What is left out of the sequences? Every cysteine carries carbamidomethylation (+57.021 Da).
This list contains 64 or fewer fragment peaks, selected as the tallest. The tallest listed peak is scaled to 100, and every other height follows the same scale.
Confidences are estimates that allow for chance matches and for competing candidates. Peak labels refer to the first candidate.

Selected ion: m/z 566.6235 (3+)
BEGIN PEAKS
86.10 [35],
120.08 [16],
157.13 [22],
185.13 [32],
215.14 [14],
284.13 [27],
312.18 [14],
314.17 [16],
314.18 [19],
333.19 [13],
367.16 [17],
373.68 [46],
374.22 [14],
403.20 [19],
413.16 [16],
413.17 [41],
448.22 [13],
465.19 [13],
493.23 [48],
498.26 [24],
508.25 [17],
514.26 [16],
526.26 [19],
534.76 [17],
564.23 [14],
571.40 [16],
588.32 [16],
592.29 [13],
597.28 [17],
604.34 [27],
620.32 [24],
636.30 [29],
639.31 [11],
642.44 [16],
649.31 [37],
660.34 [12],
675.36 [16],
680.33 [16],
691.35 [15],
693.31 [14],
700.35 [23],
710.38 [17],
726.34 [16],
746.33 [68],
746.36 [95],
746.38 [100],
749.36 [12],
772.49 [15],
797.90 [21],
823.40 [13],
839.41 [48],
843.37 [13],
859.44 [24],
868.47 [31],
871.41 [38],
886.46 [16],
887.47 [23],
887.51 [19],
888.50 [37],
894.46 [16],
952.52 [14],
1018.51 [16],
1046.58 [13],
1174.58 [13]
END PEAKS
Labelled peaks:
333.19  y(3) +SAR
493.23  y(4) +C
592.29  y(5) +V
649.31  y(6) +G
746.36  y(7) +P
373.68  y(7)++
859.44  y(8) +L
636.30  y(12)++
185.13  b(2) +AL
314.17  b(3) +E
710.38  b(7)
839.41  b(8) +E
952.52  b(9) +L
157.13  a(2)
86.10  imm. L/I
Likeliest peptide: ALEIPGEELPGVCSAR - high
Formula: C72H120N20O25S; Calculated monoisotopic mass: 1696.8454 Da; Bonds covered: 10 of 15; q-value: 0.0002; Species: Homo sapiens; Precursor neutral mass: 1696.849 Da; Order not fixed by the main ion series: A1-L2, P5-E7, S14-R16

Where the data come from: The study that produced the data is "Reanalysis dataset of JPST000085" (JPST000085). Origin (species): Homo sapiens. Deep single-shot proteome profiling of a human induced pluripotent stem cell line using a two-meter monolithic silica C18 capillary column without prefractionation. There are no experimental groups; runs appear to be repeated analyses of three samples. Proteins were subjected to digestion with trypsin. The instrument was TripleTOF 5600.